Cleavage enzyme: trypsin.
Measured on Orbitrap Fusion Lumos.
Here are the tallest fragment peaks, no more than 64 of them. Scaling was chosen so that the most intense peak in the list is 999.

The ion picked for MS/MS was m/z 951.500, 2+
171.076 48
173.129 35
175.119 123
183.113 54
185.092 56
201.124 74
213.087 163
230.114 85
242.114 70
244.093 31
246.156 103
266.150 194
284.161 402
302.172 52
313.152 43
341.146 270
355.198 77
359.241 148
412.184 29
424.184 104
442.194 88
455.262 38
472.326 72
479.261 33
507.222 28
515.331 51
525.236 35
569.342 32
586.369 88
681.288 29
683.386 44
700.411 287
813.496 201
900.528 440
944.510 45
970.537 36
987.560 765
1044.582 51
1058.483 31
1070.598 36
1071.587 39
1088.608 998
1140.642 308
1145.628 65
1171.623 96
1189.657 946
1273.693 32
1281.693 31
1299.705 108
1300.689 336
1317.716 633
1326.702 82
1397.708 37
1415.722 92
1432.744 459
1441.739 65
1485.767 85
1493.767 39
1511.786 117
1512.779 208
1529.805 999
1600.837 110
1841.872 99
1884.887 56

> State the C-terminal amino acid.
R, arginine.

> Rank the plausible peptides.
ISTAPDQTTSSINNIIAR 0.99

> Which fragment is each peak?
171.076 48 ?
173.129 35 a2
175.119 123 y1
183.113 54 b2-H2O
185.092 56 PD-CO internal
201.124 74 b2
213.087 163 PD internal
230.114 85 QT internal
242.114 70 ?
244.093 31 DQ internal
246.156 103 y2
266.150 194 ?
284.161 402 b3-H2O
302.172 52 b3
313.152 43 ?
341.146 270 PDQ internal
355.198 77 b4-H2O
359.241 148 y3
412.184 29 APDQ internal
424.184 104 ?
442.194 88 PDQT internal
455.262 38 INNI internal
472.326 72 y4
479.261 33 ?
507.222 28 ?
515.331 51 ?
525.236 35 ?
569.342 32 y5-NH3
586.369 88 y5
681.288 29 ?
683.386 44 y6-NH3
700.411 287 y6
813.496 201 y7
900.528 440 y8
944.510 45 ?
970.537 36 y9-NH3
987.560 765 y9
1044.582 51 ?
1058.483 31 ?
1070.598 36 y10-H2O
1071.587 39 y10-NH3
1088.608 998 y10
1140.642 308 ?
1145.628 65 ?
1171.623 96 ?
1189.657 946 y11
1273.693 32 ?
1281.693 31 ?
1299.705 108 y12-H2O
1300.689 336 y12-NH3
1317.716 633 y12
1326.702 82 ?
1397.708 37 ?
1415.722 92 y13-NH3
1432.744 459 y13
1441.739 65 ?
1485.767 85 ?
1493.767 39 ?
1511.786 117 y14-H2O
1512.779 208 y14-NH3
1529.805 999 y14
1600.837 110 y15
1841.872 99 ?
1884.887 56 ?
Probably co-isolated: AINYDGEPVTVNDQVIR [z=2] - 515.33 = y4, 1140.64 = y10, 1326.70 = y12, 1441.74 = y13